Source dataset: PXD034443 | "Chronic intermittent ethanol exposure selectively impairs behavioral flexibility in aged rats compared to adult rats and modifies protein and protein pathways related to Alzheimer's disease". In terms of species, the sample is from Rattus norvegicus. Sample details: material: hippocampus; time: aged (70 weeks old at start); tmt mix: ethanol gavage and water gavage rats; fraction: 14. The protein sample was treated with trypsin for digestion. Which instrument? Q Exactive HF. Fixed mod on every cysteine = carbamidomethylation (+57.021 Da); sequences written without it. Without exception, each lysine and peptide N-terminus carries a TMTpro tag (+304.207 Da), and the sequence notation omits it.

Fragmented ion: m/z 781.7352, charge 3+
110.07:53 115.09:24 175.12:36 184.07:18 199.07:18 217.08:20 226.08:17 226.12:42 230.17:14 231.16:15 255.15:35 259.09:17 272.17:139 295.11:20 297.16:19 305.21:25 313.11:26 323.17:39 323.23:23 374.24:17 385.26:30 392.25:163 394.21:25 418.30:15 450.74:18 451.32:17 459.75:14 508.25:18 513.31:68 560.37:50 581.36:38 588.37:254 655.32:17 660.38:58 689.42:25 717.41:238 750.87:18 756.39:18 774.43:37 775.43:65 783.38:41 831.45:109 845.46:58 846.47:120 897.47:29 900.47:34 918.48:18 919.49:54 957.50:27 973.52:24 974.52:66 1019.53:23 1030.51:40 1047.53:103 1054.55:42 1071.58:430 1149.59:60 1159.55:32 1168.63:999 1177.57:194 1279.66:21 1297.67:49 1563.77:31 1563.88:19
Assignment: SPVENSEEPPQANFGAIPR 99%
Formula: C96[13C]7H160N26[15N]2O34; Bond coverage: 14 of 18; Source protein: Mitochondrial antiviral-signaling protein (Mavs, Q66HG9); Location: 152-170
Labelled peaks: y1 = 175.12, y2-NH3 = 255.15, y2 = 272.17, internal PQA = 297.16, intact tag = 305.21, internal PPQ = 323.17, y3 = 385.26, b1 = 392.25, internal PPQA = 394.21, internal PPQAN = 508.25, y5 = 513.31, a3 = 560.37, b3 = 588.37, internal PPQANF = 655.32, y6 = 660.38, a4 = 689.42, b4 = 717.41, y7 = 774.43, b5 = 831.45, y8 = 845.46, b6-H2O = 900.47, b6 = 918.48, y9 = 973.52, a7 = 1019.53, b7-NH3 = 1030.51, b7 = 1047.53, b8-NH3 = 1159.55